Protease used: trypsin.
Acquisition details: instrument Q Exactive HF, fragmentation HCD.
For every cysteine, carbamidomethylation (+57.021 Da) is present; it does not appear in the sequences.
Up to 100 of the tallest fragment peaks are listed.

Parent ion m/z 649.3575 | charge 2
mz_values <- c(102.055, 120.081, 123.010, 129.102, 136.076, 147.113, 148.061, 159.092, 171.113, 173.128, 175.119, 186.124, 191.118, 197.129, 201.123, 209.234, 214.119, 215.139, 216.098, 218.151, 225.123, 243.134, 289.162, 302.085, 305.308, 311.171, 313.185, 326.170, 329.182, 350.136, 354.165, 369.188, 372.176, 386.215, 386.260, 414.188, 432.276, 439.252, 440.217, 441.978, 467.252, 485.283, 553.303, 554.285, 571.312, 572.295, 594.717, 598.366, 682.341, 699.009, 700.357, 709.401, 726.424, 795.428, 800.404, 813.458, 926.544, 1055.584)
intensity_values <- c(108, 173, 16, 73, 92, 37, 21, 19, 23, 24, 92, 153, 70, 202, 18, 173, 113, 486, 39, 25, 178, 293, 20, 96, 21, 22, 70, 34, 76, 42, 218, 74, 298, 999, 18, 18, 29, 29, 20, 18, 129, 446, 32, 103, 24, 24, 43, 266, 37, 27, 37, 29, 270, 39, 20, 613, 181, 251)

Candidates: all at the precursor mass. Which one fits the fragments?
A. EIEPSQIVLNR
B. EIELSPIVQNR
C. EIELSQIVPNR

The peptide is EIELSQIVPNR (C).

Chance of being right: 0.99
Peak identities:
386.215: y3
813.458: y7
215.139: a2
485.283: y4
372.176: b3
243.134: b2
726.424: y6
598.366: y5
1055.584: y9
354.165: b3-H2O
197.129: int(VP)
926.544: y8
225.123: b2-H2O
467.252: b4-H2O
102.055: a1
554.285: b5-H2O
175.119: y1
329.182: int(LSQ)
369.188: y3-NH3
795.428: b7-H2O
216.098: int(SQ)
682.341: b6-H2O
700.357: b6
709.401: y6-NH3
173.128: int(LS-CO)
572.295: b5
311.171: int(VPN)
289.162: y2
201.123: int(LS)